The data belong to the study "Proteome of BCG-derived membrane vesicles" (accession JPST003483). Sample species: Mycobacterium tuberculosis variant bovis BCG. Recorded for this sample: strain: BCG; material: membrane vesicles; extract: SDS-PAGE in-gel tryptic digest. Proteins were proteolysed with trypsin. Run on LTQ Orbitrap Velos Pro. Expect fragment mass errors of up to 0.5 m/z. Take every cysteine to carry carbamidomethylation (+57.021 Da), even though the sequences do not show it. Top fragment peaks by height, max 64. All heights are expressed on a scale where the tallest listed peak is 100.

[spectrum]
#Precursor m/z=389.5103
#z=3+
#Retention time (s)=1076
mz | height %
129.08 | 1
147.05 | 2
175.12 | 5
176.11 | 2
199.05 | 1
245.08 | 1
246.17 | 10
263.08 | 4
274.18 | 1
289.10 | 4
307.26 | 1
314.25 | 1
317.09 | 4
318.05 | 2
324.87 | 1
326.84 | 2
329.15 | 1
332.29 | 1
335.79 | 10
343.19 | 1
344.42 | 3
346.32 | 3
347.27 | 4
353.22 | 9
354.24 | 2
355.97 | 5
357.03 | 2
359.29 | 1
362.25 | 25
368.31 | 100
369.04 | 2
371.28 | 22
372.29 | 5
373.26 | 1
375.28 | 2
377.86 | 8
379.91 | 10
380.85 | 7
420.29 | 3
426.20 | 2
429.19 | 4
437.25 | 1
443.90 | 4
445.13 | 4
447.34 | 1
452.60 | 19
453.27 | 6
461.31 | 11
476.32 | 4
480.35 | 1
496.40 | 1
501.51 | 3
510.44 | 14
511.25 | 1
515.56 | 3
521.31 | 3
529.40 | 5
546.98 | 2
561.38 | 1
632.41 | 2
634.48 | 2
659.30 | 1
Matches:
#1 M(+15.99)DYAGHTEVK: near certain, 99%
Modified residues: oxidation on M1 | Calculated monoisotopic mass: 1165.5074 Da | Taxon: Mycobacterium tuberculosis | Residues the ladder does not order: G5-H6, T7-E8, V9-K10
Interpreted peaks:
- y2, 246.17
- b2, 263.08
- y6 2+, 335.79
- b6 2+, 346.32
- y7-H2O 2+, 362.25
- y7 2+, 371.28
- y8 2+ or b8-H2O 2+, 452.60
- b8 2+, 461.31
- y4, 476.32
- y9 2+, 510.44